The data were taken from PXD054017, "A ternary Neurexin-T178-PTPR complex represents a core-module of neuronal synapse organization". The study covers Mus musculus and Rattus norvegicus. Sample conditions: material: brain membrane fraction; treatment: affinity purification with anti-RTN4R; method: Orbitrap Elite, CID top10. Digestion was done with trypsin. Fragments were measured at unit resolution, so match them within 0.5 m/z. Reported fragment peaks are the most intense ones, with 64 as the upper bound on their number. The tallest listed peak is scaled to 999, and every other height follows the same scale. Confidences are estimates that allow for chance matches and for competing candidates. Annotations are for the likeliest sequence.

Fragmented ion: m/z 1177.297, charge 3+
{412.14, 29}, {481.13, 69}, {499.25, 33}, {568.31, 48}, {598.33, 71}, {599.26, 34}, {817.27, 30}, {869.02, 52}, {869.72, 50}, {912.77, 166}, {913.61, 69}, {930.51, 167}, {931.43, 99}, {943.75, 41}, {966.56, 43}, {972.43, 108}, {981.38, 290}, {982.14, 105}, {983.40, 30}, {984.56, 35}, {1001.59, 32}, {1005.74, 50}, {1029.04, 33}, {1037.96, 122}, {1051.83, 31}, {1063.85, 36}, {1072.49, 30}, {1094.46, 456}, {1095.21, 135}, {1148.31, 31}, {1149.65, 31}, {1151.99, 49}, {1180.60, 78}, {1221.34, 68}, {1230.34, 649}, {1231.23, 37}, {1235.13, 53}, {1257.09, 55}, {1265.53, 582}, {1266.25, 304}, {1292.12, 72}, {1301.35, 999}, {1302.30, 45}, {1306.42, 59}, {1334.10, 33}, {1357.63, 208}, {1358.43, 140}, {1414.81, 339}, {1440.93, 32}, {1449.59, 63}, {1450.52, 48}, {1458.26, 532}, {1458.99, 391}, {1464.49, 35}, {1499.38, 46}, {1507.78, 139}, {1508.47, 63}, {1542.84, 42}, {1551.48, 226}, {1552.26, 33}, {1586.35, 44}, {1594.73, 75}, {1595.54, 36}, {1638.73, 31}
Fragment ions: 568.31 -> y6; 1149.65 -> y12; 869.02 -> y18++; 912.77 -> y19++; 981.38 -> y20++; 1037.96 -> y21++; 1094.46 -> y22++; 1265.53 -> y26++; 1357.63 -> y28++; 1458.26 -> y30++; 1507.78 -> y31++; 817.27 -> b8; 930.51 -> b9; 1001.59 -> b10; 1072.49 -> b11; 412.14 -> b4-H2O; 499.25 -> b5-H2O; 598.33 -> b6-H2O; 983.40 -> b10-H2O; 931.43 -> b9 isotope
Proposed peptide: (fo)-LNSSSVSNLAAVGDLLHSSQASLTAALGLRPAPAGR
Assignment confidence: less likely, 35%
Other possibilities: none close